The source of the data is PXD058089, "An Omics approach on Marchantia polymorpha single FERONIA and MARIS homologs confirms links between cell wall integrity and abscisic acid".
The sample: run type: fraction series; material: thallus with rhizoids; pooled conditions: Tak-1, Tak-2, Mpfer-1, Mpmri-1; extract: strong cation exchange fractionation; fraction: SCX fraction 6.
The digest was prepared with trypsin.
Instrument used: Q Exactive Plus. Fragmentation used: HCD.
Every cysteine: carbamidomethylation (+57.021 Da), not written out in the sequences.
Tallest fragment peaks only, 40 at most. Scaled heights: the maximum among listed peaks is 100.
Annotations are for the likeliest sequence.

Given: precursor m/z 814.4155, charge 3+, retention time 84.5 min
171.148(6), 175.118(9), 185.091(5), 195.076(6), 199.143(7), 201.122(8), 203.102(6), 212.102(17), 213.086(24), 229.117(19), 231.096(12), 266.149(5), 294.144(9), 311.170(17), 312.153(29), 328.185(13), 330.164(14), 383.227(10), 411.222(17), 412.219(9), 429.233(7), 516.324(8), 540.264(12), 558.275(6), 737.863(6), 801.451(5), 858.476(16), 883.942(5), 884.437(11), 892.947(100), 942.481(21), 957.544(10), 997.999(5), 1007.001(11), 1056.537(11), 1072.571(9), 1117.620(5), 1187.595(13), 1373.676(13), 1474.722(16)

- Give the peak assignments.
  892.947 → y16^2+
312.153 → b3-H2O
213.086 → b2-H2O
942.481 → y17^2+
229.117 → internal VE
212.102 → internal PN
311.170 → internal VPN
411.222 → b4-H2O
858.476 → y8
1474.722 → y13
330.164 → b3
328.185 → internal VVE
1373.676 → y12
1187.595 → y11
540.264 → b5-H2O
231.096 → b2
1007.001 → y18^2+
884.437 → y16-NH3^2+
1056.537 → y19^2+
957.544 → y9
1072.571 → y10
412.219 → internal PNVT
175.118 → y1
516.324 → y4
201.122 → internal TV
199.143 → internal VV
429.233 → b4
171.148 → internal VV-CO
203.102 → a2
737.863 → y13^2+
558.275 → b5
883.942 → y16-H2O^2+
801.451 → y7
997.999 → y18-H2O^2+

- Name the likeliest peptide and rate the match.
  1) ETVVEVPNVTWDDVGGLDNVKR (confidence 99%)